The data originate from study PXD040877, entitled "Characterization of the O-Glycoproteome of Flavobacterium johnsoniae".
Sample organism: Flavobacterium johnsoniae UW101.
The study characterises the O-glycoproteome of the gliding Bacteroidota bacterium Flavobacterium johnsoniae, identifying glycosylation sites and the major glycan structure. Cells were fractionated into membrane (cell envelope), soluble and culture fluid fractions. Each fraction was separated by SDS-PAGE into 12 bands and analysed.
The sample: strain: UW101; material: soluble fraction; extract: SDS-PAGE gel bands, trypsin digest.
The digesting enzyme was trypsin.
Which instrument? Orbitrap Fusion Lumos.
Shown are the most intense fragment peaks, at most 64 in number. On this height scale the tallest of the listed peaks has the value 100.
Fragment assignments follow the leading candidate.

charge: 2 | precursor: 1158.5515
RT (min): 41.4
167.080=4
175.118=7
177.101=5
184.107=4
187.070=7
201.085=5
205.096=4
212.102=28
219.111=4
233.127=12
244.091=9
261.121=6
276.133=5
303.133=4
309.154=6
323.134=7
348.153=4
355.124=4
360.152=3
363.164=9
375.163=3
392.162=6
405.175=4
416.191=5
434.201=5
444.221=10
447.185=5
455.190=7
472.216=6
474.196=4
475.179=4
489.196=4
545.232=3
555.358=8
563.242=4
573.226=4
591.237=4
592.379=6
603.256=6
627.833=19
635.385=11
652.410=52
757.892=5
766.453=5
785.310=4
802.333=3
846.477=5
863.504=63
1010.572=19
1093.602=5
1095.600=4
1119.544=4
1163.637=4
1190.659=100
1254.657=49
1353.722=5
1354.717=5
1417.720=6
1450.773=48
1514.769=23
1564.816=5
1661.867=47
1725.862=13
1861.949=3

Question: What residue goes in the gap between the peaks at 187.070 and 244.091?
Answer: Observed 57.021, residue mass 57.021, matched to glycine (G).

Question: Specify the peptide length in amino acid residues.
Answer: 21 residues long.

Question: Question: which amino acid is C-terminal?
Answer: That is arginine (R).

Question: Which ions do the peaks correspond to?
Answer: 175.118 y1+; 177.101 internal GF-CO; 184.107 internal PN-CO; 187.070 b2+; 201.085 internal AE; 205.096 internal GF; 212.102 internal PN; 219.111 internal FA; 233.127 internal PY-CO; 244.091 b3+; 261.121 internal PY; 276.133 internal GFA; 309.154 internal PNP; 348.153 internal FAE; 375.163 internal NPY; 392.162 internal PM(ox)F; 405.175 internal EGFA; 472.216 internal PNPY; 555.358 y5+; 563.242 a6+; 573.226 b6-H2O+; 591.237 b6+; 603.256 internal PM(ox)FPN; 627.833 y11++; 635.385 y6-NH3+; 652.410 y6+; 757.892 y13++; 766.453 y7+; 785.310 b8-NH3+; 802.333 b8+; 846.477 y8-NH3+; 863.504 y8+; 1010.572 y9+; 1093.602 y10-CH4SO+; 1190.659 y11-CH4SO+; 1254.657 y11+; 1353.722 y12-CH4SO+; 1354.717 y12-CH4SO+ 13C; 1417.720 y12+; 1450.773 y13-CH4SO+; 1514.769 y13+; 1564.816 y14-CH4SO+; 1661.867 y15-CH4SO+; 1725.862 y15+; 1861.949 y17-CH4SO+

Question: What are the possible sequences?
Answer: GEGFAEPNPYPM(ox)FPNPPGLLR 99%

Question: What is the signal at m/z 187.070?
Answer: m/z 187.070 is labelled b2+, which refers to the first 2 residues (GE), charge 1+.

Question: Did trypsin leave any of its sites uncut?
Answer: No.

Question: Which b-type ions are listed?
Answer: b2, b3, b6 and b8.